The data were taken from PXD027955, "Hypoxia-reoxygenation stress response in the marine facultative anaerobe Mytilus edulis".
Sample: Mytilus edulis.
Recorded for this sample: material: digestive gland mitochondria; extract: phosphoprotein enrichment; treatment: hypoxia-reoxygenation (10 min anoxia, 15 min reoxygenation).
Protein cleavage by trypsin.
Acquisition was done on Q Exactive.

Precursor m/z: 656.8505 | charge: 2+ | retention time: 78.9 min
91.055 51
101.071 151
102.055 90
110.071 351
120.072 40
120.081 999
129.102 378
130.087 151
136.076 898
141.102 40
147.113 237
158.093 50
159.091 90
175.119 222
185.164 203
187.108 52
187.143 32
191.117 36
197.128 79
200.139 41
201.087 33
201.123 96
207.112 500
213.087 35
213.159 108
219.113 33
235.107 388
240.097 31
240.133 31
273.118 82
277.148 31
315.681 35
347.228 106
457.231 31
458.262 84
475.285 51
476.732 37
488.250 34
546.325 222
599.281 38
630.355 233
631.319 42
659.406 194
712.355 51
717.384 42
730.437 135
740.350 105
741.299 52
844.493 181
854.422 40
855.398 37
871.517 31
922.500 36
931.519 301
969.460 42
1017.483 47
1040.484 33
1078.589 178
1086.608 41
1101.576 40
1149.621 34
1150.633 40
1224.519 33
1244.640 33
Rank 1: YAFSNALAQTVK (almost certain, 99%)
Mods: none; Theoretical neutral mass: 1311.6823 Da; Matched intensity: 67%; Protein match: RMND1 (MEDL_59039, A0A8S3UWY1); Position in protein: 256-267; Measured neutral mass: 1311.686 Da; Residues the ladder does not order: T10-V11
Ions assigned: 101.07 imm Q, 120.08 imm F, 129.10 y1-H2O, 130.09 y1-NH3, 136.08 imm Y, 147.11 y1, 191.12 internal AF-CO, 201.12 internal TV, 207.11 a2, 219.11 internal AF, 235.11 b2, 273.12 internal SNA, 347.23 y3, 458.26 y4-NH3, 475.29 y4, 546.33 y5, 659.41 y6, 730.44 y7, 844.49 y8, 931.52 y9, 1078.59 y10, 1149.62 y11, 1150.63 y11 M+1